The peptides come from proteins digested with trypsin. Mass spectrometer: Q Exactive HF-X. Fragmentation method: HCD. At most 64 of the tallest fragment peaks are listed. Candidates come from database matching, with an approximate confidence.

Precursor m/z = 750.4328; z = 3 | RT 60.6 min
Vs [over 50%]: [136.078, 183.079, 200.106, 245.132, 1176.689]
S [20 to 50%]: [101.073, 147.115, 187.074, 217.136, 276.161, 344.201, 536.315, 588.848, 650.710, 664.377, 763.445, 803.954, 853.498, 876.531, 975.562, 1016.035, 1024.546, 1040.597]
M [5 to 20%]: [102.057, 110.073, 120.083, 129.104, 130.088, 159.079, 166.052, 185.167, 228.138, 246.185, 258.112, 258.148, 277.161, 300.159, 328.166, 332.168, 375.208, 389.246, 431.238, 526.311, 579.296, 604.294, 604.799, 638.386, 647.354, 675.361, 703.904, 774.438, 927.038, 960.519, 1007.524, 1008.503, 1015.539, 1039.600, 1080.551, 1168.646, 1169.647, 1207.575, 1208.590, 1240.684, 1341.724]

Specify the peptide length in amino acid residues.
Its length is 21 residues.

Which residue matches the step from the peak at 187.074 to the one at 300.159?
Spacing 113.085 -> leucine or isoleucine (L/I), residue mass 113.084.

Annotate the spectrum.
ion	m/z
y1 +K	147.115
y2 +V	246.185
y11	1176.689
y11^2	588.848
y12^2 +V	638.386
y13^2 +M	703.904
y16^2 +VSI	853.498
y17^2 +F	927.038
y18^2 +P	975.562
y18^3	650.710
b2 +GE	187.074
b3 +I	300.159
y1-H2O	129.104
y1-NH3	130.088
a2	159.079
SIM internal	332.168
PFV internal	344.201
PFVS internal	431.238
PFVSIM internal	675.361
immonium E	102.057
immonium H	110.073
immonium F	120.083

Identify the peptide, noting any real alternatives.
{"GEIPFVSIMVPAHNEGIVIVK": 0.90}